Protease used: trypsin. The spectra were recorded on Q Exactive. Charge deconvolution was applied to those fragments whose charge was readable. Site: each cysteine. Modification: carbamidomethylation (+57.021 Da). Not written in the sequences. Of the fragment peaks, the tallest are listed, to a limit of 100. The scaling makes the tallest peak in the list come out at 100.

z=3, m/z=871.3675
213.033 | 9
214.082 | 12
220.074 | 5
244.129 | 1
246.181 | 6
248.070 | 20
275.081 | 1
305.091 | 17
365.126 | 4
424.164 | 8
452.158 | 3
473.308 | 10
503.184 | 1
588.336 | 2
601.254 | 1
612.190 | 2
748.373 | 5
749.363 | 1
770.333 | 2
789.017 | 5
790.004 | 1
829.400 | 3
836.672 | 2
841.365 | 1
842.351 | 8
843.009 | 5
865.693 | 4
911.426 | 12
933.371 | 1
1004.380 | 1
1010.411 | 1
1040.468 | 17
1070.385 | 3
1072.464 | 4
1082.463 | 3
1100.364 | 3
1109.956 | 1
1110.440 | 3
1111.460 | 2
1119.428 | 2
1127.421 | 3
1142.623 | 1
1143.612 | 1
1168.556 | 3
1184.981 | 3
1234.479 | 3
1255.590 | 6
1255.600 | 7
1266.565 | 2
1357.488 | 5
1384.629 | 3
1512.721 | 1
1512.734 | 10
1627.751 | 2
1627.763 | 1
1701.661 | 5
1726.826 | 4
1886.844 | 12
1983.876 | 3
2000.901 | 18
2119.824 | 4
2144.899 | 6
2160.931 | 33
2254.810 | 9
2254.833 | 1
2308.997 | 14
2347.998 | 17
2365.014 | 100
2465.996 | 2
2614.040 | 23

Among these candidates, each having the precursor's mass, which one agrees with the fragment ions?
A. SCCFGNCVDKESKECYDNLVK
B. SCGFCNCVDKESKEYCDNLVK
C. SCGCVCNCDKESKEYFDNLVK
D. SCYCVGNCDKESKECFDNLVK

Candidate B, SCGFCNCVDKESKEYCDNLVK. Count the b and y ions that match: 22 for A, 26 for B, 9 for C and 8 for D.

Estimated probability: 99%
Fragment matches: 220.07 = a2 | 244.13 = int DK | 246.18 = y2 | 248.07 = b2 | 275.08 = int CN | 305.09 = b3 | 365.13 = int CGF | 424.16 = a4 | 452.16 = b4 | 473.31 = y4 | 588.34 = y5 | 612.19 = b5 | 748.37 = y6 | 789.02 = y19 3+ | 842.35 = y20 3+ | 865.69 = prec-NH3 3+ | 911.43 = y7 | 1004.38 = b16-NH3 2+ | 1040.47 = y8 | 1070.39 = b17 2+ | 1072.46 = y17-NH3 2+ | 1100.36 = b9 | 1127.42 = b18 2+ | 1168.56 = y9 | 1255.60 = y10 | 1357.49 = b11 | 1384.63 = y11 | 1512.73 = y12 | 1627.76 = y13 | 1701.66 = b14 | 1726.83 = y14 | 1886.84 = y15 | 1983.88 = y16-NH3 | 2000.90 = y16 | 2160.93 = y17 | 2348.00 = y19-NH3 | 2365.01 = y19 | 2466.00 = b20